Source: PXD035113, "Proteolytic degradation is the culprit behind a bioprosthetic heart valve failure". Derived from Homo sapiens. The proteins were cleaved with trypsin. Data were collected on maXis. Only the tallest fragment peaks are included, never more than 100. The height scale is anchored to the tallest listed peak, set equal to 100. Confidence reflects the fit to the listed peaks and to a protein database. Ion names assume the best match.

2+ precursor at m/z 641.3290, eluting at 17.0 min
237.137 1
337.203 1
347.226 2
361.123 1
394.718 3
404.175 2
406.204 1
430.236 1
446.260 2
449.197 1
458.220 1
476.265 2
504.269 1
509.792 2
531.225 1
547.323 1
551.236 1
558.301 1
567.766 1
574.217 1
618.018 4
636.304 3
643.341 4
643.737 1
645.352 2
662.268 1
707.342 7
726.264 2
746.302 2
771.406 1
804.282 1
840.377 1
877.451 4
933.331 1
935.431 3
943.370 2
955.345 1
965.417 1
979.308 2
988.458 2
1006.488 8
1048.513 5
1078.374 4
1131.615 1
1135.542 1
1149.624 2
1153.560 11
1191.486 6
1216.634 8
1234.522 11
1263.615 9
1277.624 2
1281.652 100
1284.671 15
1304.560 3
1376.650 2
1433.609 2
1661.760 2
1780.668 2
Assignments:
347.226 → y3
476.265 → y4
636.304 → y5
707.342 → y6
877.451 → y8
1006.488 → y9
1153.560 → y10
935.431 → b8
1048.513 → b9
1135.542 → b10
558.301 → b5-NH3
1281.652 → prec
Sequences that fit:
  KFEGIAC[+57.0215]EISK: 99%
Modifications: carbamidomethylation on C7
Chemical formula: C56H92N14O18S
Calculated monoisotopic mass: 1280.6435 Da
Precursor mass error: -0.0 ppm
Matched intensity: 55%
Protein match: Complement component C9 (C9, P02748)
Position in protein: 533-543
Cleavage: one end was not made by the enzyme
Order taken from the database: G4-I5